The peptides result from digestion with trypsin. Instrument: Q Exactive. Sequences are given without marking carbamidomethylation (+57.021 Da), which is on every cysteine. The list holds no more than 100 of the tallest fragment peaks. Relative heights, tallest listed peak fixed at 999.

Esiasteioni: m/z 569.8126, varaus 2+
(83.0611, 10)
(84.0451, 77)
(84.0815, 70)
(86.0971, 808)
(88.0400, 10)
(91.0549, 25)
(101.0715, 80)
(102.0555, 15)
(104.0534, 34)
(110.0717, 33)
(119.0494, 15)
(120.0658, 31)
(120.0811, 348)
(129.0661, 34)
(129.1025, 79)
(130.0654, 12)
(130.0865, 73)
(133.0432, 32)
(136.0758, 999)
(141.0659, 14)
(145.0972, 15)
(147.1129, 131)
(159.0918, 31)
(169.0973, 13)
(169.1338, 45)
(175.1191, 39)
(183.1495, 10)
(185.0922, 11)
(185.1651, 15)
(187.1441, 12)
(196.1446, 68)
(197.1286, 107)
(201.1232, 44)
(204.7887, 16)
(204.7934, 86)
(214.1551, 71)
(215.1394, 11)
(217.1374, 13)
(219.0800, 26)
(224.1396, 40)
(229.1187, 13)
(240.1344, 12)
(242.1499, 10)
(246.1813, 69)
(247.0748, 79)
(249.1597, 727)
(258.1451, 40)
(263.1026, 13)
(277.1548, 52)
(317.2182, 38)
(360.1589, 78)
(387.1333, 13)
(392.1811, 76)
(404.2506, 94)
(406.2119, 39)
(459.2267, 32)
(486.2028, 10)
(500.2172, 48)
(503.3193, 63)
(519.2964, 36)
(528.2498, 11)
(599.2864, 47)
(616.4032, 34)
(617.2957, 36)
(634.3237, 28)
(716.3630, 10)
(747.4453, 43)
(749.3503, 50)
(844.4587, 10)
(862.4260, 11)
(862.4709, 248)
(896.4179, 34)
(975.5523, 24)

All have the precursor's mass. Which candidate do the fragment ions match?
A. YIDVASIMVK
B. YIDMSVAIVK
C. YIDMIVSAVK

Selected: C, YIDMIVSAVK. Matching b and y ions: 7 for A, 8 for B and 11 for C.

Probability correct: 0.99
Annotated peaks: 84.0815 [immonium K-NH3], 86.0971 [immonium L/I], 88.0400 [immonium D], 104.0534 [immonium M], 129.1025 [y1-H2O], 130.0865 [y1-NH3], 136.0758 [immonium Y], 147.1129 [y1], 201.1232 [int. ID-CO], 219.0800 [int. DM-CO], 229.1187 [int. ID], 240.1344 [int. VSA-H2O], 246.1813 [y2], 247.0748 [int. DM], 249.1597 [a2], 258.1451 [int. VSA], 277.1548 [b2], 317.2182 [y3], 360.1589 [int. IDM], 392.1811 [b3], 404.2506 [y4], 459.2267 [int. DMIV], 503.3193 [y5], 616.4032 [y6], 747.4453 [y7], 844.4587 [y8-H2O], 862.4709 [y8], 975.5523 [y9]
Likely also present: QLFDDLCVK (2+), giving 242.1499 [b2], 406.2119 [y3], 519.2964 [y4], 634.3237 [y5], 749.3503 [y6], 896.4179 [y7]